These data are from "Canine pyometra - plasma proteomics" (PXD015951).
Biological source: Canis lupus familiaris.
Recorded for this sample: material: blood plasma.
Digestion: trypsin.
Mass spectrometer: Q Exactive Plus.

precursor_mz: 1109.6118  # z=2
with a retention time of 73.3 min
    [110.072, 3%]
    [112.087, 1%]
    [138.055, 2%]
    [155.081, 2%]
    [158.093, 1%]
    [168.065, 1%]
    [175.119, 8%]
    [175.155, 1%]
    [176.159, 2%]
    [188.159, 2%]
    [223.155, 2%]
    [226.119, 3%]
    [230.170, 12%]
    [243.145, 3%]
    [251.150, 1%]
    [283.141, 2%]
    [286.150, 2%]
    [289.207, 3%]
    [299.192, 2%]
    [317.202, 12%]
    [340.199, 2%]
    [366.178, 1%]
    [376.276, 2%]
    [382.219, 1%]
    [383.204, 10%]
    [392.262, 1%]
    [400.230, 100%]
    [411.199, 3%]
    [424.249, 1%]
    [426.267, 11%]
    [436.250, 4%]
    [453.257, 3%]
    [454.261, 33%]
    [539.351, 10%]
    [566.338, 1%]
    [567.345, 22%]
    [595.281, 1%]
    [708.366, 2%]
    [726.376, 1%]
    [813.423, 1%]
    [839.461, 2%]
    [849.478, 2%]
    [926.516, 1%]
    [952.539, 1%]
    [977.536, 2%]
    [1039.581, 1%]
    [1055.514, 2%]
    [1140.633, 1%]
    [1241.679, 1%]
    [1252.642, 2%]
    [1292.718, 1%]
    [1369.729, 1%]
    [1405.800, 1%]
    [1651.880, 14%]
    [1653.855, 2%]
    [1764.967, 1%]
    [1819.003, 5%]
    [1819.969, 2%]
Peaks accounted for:
y1	175.119
y4	400.230
y8	813.423
y9	926.516
y10	1039.581
y11	1140.633
y12	1241.679
y13	1369.729
y16	1651.880
y17	1764.967
b1	317.202
b2	454.261
b3	567.345
b6	849.478
b7	977.536
b10	1292.718
b11	1405.800
b15	1819.003
y1-NH3	158.093
y3-NH3	286.150
y4-H2O	382.219
y4-NH3	383.204
b2-H2O	436.250
a1	289.207
a2	426.267
a3	539.351
int PG	155.081
int HL-CO	223.155
int PGA	226.119
int HL	251.150
int PGQ	283.141
int PGQQ	411.199
immonium H	110.072
immonium R-NH3	112.087
intact tag	230.170
Top candidate: [TMT6plex]-SHLPGQQTTLIIQGDPGAR
Chance of being right: 99%
PTMs: a TMT 6/10/11-plex tag on the N-terminus | Calculated monoisotopic mass: 2217.2069 Da | Error: +1.0 ppm | Share of listed intensity explained: 88% | Bonds covered: 11 of 18 | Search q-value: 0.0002 | Source protein: Complement C3 (C3, A0A8C0NYP3) | Residues: 622-640 | Organism: Canis lupus | Order taken from the database: P4-Q6, I12-D15, P16-A18